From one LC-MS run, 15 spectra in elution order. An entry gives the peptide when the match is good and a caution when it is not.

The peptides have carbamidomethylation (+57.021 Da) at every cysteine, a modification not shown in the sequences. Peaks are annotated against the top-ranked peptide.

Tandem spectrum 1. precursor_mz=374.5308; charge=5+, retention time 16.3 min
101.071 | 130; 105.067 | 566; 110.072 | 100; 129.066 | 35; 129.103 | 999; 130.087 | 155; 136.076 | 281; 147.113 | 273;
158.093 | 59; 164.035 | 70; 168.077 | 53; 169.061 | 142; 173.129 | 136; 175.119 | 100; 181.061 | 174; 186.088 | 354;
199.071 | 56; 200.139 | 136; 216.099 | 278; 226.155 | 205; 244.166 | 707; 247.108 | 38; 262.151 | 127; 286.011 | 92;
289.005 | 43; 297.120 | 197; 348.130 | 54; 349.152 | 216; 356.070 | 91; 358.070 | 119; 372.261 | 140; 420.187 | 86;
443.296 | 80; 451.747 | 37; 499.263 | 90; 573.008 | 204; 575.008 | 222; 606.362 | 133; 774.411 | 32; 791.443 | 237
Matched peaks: none
Peptide call: no reliable match
Observed mass: 1867.618 Da

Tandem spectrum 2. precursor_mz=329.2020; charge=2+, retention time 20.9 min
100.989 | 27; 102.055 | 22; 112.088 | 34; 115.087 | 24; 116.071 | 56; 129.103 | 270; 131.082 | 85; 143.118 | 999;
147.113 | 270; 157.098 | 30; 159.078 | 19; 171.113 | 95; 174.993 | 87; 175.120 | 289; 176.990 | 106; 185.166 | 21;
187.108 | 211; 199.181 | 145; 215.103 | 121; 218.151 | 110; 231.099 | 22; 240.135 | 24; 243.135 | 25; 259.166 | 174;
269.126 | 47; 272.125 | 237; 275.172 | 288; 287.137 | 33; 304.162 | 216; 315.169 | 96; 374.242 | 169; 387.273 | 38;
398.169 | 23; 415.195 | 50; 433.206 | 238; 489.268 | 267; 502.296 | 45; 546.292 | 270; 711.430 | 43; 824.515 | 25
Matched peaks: none
Peptide call: no peptide assigned
Observed mass: 656.389 Da

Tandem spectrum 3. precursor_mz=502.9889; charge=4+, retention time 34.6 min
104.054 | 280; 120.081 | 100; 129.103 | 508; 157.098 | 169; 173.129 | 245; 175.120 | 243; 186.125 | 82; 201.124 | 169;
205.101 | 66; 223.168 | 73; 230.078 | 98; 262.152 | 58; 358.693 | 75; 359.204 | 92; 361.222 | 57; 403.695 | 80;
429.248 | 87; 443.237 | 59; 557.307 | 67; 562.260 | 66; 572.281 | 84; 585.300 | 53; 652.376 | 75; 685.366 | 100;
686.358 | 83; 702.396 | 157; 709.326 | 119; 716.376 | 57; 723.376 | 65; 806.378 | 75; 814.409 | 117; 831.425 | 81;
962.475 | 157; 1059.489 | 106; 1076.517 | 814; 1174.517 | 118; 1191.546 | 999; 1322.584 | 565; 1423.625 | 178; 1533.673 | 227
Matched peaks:
y1	175.120
y5	702.396
y7	962.475
y8	1076.517
y9	1191.546
y10	1322.584
y11	1423.625
b2	186.125
b7	585.300
y3-17	443.237
y4-17	572.281
y5-17	685.366
y6-17	814.409
y8-17	1059.489
y9-17	1174.517
y13-18	1533.673
a7	557.307
int GV-28	129.103
int GV	157.098
int DN	230.078
immonium M	104.054
Peptide call: GKDGVGATMDNMELERER with an M+1 precursor
ID confidence: probable
Intensity explained: 75%
Observed mass: 2007.926 Da (M+1 peak)

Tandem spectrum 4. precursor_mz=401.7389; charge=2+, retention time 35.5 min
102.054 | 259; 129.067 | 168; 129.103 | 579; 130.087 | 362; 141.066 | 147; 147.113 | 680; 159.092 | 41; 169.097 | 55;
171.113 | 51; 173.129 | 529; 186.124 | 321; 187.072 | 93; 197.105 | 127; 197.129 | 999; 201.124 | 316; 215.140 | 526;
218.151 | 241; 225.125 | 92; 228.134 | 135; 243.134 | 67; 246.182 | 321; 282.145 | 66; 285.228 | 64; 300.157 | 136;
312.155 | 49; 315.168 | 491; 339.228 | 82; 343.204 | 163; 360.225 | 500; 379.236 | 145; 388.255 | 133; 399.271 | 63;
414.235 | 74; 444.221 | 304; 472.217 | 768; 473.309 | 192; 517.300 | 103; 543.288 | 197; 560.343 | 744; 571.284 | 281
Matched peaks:
y1	147.113
y2	246.182
y3	360.225
y4	473.309
y5	560.343
b2	243.134
y1-18	129.103
y1-17	130.087
b2-18	225.125
b3-18	312.155
a1	102.054
a2	215.140
int SLN	315.168
int SLNV	414.235
Peptide call: ELSLNVK
ID confidence: probable
Precursor mass error: +4.5 ppm
Intensity explained: 46%
Observed mass: 801.463 Da
Looks chimeric with: GREEVLEGLAK, charge 3, m/z 400.89; its peaks: y2 218.151, y4 388.255, b4 472.217, y5 517.300, b5 571.284

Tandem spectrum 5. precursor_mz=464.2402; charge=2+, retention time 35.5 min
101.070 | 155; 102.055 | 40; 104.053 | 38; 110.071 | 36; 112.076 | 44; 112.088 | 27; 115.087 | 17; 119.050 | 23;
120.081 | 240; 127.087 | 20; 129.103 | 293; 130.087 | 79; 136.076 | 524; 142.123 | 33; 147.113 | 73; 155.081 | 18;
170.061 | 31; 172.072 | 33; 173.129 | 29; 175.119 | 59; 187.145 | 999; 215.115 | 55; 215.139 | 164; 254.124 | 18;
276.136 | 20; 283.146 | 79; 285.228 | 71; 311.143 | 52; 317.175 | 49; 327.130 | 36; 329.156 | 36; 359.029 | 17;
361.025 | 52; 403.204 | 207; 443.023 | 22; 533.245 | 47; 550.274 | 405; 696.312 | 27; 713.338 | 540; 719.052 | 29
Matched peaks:
y4	403.204
y5	550.274
y6	713.338
b2	215.139
y2-17	215.115
y3-17	329.156
y5-17	533.245
y6-17	696.312
a2	187.145
int GN	172.072
immonium R-17	112.088
immonium F	120.081
immonium Y	136.076
Peptide call: TLYFGNRG
ID confidence: likely
Observed mass: 926.466 Da

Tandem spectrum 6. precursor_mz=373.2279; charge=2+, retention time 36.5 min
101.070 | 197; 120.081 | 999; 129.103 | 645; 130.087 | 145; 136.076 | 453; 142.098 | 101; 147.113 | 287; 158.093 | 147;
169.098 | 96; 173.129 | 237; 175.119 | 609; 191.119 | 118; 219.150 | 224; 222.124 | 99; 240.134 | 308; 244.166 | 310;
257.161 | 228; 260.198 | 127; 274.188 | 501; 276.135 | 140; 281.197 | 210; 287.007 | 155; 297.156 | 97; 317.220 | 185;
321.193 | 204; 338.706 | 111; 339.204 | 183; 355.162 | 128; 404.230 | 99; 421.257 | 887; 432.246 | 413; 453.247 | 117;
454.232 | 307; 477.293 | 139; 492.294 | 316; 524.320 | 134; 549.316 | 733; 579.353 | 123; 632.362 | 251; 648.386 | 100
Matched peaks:
y1	147.113
y2	260.198
y3	317.220
y4	432.246
y1-18	129.103
y1-17	130.087
y6-17(2+)	321.193
a2	173.129
Peptide call: SILDGIK
ID confidence: likely
Observed mass: 744.441 Da
Looks chimeric with: QKVDVGAFVR, charge 3, m/z 373.55; its peaks: y1 175.119, b2 257.161, y2 274.188, y3 421.257, y4 492.294, y5 549.316, y6 648.386

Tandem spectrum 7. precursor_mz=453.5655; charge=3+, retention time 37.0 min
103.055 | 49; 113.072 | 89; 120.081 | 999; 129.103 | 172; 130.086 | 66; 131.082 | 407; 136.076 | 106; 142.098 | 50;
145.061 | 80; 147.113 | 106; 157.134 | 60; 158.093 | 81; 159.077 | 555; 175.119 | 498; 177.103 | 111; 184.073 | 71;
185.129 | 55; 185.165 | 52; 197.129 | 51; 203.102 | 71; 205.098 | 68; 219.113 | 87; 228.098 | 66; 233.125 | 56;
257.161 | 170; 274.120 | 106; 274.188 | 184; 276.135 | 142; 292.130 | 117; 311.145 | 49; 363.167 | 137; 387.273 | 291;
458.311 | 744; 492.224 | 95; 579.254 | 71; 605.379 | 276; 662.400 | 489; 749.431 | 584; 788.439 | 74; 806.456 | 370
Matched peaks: none
Peptide call: none found
Observed mass: 1357.675 Da
Several fragments fit a peptide of similar m/z: TGSGFAIVR, charge 2, m/z 454.26; its peaks: b2 159.077, y1 175.119, y2 274.188, y3 387.273, y4 458.311, y5 605.379, y6 662.400, y7 749.431, y8 806.456

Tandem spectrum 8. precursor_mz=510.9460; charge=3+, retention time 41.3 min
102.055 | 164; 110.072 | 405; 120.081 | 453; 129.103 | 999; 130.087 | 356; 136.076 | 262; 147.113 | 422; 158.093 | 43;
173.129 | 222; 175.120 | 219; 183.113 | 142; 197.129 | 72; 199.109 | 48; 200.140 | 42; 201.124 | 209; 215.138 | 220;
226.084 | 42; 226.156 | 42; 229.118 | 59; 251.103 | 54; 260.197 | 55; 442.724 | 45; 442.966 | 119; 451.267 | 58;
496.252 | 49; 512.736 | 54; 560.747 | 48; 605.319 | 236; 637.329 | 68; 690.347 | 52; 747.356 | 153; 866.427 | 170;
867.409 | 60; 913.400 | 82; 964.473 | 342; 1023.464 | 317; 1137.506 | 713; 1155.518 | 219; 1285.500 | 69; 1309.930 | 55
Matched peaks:
y1	175.120
y3	451.267
y5	637.329
y7	867.409
y8	964.473
b2	229.118
y1-17	158.093
a1	102.055
a2	201.124
immonium Y	136.076
Peptide call: EVIPKPTEADLYR
ID confidence: probable
Precursor mass error: +4.7 ppm
Intensity explained: 20%
Observed mass: 1529.816 Da

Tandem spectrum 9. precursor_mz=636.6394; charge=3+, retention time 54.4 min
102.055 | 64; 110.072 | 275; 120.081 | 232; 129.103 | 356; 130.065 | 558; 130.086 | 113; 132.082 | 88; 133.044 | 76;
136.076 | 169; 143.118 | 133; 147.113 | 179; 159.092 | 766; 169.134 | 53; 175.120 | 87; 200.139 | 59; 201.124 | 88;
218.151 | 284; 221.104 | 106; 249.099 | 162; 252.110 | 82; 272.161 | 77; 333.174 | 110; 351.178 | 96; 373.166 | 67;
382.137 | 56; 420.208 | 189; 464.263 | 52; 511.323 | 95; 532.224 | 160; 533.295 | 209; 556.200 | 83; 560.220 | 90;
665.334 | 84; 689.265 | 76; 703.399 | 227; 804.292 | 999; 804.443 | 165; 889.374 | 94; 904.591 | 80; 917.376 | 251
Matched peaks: none
Peptide call: no reliable match
Observed mass: 1906.896 Da

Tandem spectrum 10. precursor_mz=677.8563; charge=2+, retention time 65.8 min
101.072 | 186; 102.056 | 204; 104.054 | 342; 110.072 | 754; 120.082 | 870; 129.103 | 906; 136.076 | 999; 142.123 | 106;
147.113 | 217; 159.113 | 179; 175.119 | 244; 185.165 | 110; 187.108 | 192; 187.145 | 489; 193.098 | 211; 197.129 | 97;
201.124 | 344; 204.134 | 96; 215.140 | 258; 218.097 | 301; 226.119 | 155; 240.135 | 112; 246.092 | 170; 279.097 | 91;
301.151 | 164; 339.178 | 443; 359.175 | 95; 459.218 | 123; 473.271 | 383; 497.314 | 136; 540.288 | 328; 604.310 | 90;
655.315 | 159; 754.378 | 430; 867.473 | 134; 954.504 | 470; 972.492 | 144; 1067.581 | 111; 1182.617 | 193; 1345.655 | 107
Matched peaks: none
Peptide call: unassigned
Observed mass: 1353.698 Da
Several fragments fit a peptide of similar m/z: ITASKEDYLETIYDLSLVDEHVR, charge 4, m/z 678.10; its peaks: y1 175.119, b2 215.140, y4 540.288, y5 655.315, y7 867.473, y8 954.504, y9 1067.581, y10 1182.617

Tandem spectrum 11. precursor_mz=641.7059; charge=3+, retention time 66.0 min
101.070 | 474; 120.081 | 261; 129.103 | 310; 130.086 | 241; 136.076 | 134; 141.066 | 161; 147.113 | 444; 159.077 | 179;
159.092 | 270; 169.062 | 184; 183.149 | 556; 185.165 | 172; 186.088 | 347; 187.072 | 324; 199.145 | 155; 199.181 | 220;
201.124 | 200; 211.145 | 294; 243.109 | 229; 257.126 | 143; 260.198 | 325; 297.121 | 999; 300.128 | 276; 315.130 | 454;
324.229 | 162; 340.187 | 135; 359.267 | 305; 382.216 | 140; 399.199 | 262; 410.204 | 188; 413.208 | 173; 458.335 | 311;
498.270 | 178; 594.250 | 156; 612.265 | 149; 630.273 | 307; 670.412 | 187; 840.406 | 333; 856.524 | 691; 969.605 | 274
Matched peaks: none
Peptide call: unidentified
Observed mass: 1922.096 Da
Several fragments fit a peptide of similar m/z: EGQISDPILLGNQVVVLK, charge 3, m/z 641.37; its peaks: y1 147.113, b2 187.072, y2 260.198, b3 315.130, y3 359.267, y4 458.335, b6 630.273, b8 840.406, y8 856.524, y9 969.605

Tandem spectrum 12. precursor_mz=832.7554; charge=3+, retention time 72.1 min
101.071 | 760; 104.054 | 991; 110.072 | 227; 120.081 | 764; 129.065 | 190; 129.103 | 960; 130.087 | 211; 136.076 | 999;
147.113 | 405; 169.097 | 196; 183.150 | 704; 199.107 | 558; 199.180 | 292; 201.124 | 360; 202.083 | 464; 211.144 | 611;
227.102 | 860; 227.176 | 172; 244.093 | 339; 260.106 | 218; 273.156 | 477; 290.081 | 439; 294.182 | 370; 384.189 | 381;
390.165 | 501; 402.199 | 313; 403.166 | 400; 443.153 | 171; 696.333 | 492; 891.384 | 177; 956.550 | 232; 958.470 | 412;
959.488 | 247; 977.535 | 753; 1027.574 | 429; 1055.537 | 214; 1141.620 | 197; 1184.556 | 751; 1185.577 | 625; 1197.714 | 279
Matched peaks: none
Peptide call: no confident match
Observed mass: 2495.244 Da

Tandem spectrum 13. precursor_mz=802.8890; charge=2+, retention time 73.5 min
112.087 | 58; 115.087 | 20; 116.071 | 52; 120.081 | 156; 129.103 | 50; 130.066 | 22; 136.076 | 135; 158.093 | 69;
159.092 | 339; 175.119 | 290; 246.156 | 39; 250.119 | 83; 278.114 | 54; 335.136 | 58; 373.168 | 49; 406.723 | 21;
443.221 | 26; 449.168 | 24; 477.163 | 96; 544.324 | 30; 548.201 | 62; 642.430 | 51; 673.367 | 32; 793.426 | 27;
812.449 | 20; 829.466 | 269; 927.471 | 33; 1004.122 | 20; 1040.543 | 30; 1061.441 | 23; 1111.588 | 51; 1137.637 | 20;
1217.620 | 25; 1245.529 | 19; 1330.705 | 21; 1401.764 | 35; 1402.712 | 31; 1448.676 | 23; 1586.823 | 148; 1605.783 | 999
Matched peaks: none
Peptide call: unknown
Observed mass: 1603.763 Da

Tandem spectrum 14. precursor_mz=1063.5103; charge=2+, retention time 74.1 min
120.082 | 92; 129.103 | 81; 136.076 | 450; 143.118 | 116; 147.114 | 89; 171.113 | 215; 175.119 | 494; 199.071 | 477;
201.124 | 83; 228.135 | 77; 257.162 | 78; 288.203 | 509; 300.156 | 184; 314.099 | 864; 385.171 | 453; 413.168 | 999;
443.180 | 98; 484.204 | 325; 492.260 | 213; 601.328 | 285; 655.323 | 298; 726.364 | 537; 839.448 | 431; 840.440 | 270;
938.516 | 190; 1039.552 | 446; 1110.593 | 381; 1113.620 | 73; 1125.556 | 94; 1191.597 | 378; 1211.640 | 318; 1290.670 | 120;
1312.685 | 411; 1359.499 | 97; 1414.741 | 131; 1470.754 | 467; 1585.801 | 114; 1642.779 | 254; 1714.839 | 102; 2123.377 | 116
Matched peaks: none
Peptide call: unassigned
Observed mass: 2125.006 Da

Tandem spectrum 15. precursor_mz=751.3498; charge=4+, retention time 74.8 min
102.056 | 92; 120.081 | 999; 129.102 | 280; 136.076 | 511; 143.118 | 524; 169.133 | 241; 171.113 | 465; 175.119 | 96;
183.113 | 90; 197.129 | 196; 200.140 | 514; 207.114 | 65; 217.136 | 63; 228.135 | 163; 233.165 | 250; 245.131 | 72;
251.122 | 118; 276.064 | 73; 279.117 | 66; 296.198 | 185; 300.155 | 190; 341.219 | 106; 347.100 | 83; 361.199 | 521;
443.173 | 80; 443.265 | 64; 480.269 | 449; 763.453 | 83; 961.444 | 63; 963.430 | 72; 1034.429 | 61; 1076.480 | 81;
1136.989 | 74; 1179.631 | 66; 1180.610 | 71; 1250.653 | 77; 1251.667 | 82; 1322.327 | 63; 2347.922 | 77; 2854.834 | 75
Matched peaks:
y1	175.119
y2	361.199
y8	961.444
y9	1076.480
b2	228.135
b3	341.219
a2	200.140
int VA-28	143.118
int VA	171.113
int LM-28	217.136
int LM	245.131
int MF-28	251.122
int CD	276.064
int MF	279.117
int CDA	347.100
immonium E	102.056
immonium F	120.081
immonium Y	136.076
Peptide call: NLLMFICDAYEEEKVADKGNADDWR
ID confidence: probable
Precursor mass error: +3.8 ppm
Intensity explained: 61%
Observed mass: 3001.370 Da

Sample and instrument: The enzyme used for digestion was trypsin. Recorded on Q Exactive.